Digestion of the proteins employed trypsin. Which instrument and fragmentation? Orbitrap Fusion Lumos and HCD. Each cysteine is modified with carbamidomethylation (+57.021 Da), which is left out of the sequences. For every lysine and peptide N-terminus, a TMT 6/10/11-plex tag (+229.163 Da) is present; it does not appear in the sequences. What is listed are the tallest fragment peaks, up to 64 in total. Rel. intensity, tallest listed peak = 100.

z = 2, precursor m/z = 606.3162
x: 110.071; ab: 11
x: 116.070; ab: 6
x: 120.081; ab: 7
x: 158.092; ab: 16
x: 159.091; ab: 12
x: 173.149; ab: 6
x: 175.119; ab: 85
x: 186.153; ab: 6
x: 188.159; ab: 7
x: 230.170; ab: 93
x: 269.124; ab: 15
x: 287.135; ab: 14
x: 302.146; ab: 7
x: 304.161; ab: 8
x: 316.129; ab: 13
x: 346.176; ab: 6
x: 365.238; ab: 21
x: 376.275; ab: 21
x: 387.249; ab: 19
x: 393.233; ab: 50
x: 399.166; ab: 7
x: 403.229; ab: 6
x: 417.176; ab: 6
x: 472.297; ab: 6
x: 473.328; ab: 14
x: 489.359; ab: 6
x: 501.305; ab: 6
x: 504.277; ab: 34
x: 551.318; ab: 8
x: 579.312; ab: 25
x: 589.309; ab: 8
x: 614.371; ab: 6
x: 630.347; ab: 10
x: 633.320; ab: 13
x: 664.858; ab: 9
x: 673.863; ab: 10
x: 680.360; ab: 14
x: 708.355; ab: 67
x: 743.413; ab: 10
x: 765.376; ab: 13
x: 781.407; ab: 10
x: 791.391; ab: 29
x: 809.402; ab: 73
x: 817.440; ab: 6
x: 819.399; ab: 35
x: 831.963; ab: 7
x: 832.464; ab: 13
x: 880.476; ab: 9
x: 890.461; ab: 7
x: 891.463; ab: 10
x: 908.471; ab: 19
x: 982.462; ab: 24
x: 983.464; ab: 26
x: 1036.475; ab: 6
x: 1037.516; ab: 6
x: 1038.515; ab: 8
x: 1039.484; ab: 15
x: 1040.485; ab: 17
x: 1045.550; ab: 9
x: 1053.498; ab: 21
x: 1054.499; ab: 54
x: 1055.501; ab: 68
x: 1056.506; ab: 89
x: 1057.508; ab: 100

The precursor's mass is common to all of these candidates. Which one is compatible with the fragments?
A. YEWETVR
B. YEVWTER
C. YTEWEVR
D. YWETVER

D, that is, YWETVER. Matched b and y ions: 6 for A, 6 for B, 7 for C and 12 for D.

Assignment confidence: near certain
Interpreted peaks: 175.119 y1, 304.161 y2, 403.229 y3, 504.277 y4, 633.320 y5, 819.399 y6, 393.233 b1, 579.312 b2, 708.355 b3, 809.402 b4, 908.471 b5, 1037.516 b6, 158.092 y1-NH3, 287.135 y2-NH3, 791.391 b4-H2O, 890.461 b5-H2O, 365.238 a1, 551.318 a2, 680.360 a3, 781.407 a4, 880.476 a5, 399.166 WET-H2O internal, 417.176 WET internal, 159.091 immonium W, 230.170 intact tag, 1038.515 b6 isotope